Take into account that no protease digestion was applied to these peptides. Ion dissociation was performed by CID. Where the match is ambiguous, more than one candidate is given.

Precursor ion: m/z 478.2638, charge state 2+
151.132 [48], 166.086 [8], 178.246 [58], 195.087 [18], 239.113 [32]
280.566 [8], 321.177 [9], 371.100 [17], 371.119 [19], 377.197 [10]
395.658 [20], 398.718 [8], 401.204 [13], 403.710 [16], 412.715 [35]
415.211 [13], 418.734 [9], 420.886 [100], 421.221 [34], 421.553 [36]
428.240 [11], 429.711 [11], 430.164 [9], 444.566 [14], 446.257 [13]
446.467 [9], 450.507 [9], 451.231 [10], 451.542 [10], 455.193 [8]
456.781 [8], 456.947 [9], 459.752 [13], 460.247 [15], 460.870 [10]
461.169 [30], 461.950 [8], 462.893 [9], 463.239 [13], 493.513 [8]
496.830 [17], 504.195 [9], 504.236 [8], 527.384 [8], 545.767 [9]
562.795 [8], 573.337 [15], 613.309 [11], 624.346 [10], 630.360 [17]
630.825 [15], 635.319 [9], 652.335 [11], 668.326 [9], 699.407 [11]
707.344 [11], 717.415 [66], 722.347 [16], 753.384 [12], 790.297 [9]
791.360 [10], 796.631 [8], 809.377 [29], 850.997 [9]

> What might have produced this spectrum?
THSKAVEAL
Confidence in the match: very strong, 98%
Lower-ranked matches: none

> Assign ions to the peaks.
239.113,b2
377.197,b7^2
403.710,b8-H2O^2
412.715,b8^2
418.734,y8-H2O^2
624.346,b6
699.407,y7-H2O
717.415,y7
753.384,b7

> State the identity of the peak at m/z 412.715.
What appears at m/z 412.715 is b8^2, namely the first 8 residues (THSKAVEA), charge 2+.

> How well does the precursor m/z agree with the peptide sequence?
The calculated m/z is 478.2640, so the error is -0.4 ppm.